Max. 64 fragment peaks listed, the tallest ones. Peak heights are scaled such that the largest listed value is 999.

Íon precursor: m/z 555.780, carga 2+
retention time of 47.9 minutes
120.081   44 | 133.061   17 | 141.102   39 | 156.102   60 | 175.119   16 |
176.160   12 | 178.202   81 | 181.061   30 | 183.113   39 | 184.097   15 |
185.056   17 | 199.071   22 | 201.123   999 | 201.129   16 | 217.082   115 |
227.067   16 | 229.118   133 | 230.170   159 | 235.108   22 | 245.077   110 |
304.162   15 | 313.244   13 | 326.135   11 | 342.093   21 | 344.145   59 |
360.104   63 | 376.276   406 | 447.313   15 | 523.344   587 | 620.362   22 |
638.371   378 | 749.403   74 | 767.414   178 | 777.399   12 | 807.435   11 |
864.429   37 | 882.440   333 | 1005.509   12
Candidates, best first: {"DIDEDFK[+229.1629]": 0.99}
Monoisotopic mass: 1109.5444 Da
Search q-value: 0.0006
Observed mass: 1109.545 Da
Assignments:
* 120.08 = F immonium
* 201.12 = a2
* 217.08 = internal-DE-CO
* 227.07 = internal-DE-H2O
* 229.12 = b2
* 230.17 = whole tag
* 245.08 = internal-DE
* 326.14 = b3-H2O
* 342.09 = internal-DED-H2O
* 344.15 = b3
* 360.10 = internal-DED
* 376.28 = y1
* 523.34 = y2
* 620.36 = y3-H2O
* 638.37 = y3
* 749.40 = y4-H2O
* 767.41 = y4
* 864.43 = y5-H2O
* 882.44 = y5

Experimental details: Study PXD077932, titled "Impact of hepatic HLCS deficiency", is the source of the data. Taxonomy: Mus musculus. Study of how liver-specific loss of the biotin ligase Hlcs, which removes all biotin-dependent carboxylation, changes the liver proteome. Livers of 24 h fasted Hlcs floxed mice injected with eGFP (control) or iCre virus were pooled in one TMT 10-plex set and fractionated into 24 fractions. Experimental condition: run type: fraction series; material: liver; genotype: Hlcs floxed; time: 24 h fasted; tmt mix: eGFP-injected control and iCre-injected Hlcs liver knockout; fraction: 18. Enzyme used for proteolysis: trypsin. Peptides were fragmented with HCD and the spectra were recorded on Orbitrap Fusion Lumos.